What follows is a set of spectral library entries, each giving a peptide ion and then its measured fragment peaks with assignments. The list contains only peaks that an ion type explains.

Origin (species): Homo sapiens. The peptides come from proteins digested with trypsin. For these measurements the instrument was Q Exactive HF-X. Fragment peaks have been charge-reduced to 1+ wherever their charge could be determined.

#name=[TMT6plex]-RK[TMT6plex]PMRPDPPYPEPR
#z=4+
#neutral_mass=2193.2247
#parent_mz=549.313
# peak_mz;int;annotation
112.09;199;imm. R-NH3
136.08;323;imm. Y
158.09;172;y1-NH3
175.12;1034;y1
227.10;216;internal PE
230.17;2788;tag ion
255.15;627;y2-NH3
261.12;191;internal PY
272.17;2330;y2
358.18;314;internal PPY
498.27;436;y4
584.27;421;internal PPYPE
715.54;180;a2
726.50;181;b2-NH3
758.38;229;y6
838.41;336;y7-NH3
855.44;3499;y7
1097.62;3523;parent 2+
1110.70;724;b5-NH3
1127.73;288;b5
1224.78;735;b6
1322.78;4661;b7-NH3
1339.81;10000;b7
Conf.: 99%

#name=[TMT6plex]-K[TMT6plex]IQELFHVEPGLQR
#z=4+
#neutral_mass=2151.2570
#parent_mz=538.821
# peak_mz;int;annotation
101.07;433;imm. Q
102.06;204;imm. E
110.07;8477;imm. H
112.09;207;imm. R-NH3
120.08;1484;imm. F
155.08;641;internal PG
158.09;360;y1-NH3
175.12;1775;y1
230.17;745;tag ion
242.15;414;internal IQ
257.14;241;internal FH-CO
268.17;417;internal PGL
285.14;207;internal FH
286.15;911;y2-NH3
303.18;1162;y2
396.22;388;internal PGLQ
473.28;903;y4
553.31;647;y5-NH3
559.43;317;a1
570.34;6299;y5
587.43;573;b1
672.52;231;a2
681.37;512;y6-H2O
699.38;1300;y6
700.51;626;b2
798.45;963;y7
800.58;345;a3
828.57;1469;b3
929.62;2573;a4
957.61;9038;b4
1042.70;2205;a5
1070.70;10000;b5
1189.77;2717;a6
1217.77;7544;b6
1326.83;1653;a7
1354.83;1065;b7
Conf.: 99%

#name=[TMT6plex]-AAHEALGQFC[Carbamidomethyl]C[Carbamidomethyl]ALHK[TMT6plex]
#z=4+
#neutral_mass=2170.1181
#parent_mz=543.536
# peak_mz;int;annotation
102.06;2933;imm. E
110.07;4808;imm. H
120.08;1943;imm. F
133.04;377;imm. C(cam)
230.17;7540;tag ion
372.25;1960;b2
376.28;10000;y1
509.31;3829;b3
513.34;3021;y2
610.35;730;a4
626.42;507;y3
638.35;3562;b4
709.39;1686;b5
1007.55;369;b8
Conf.: 99%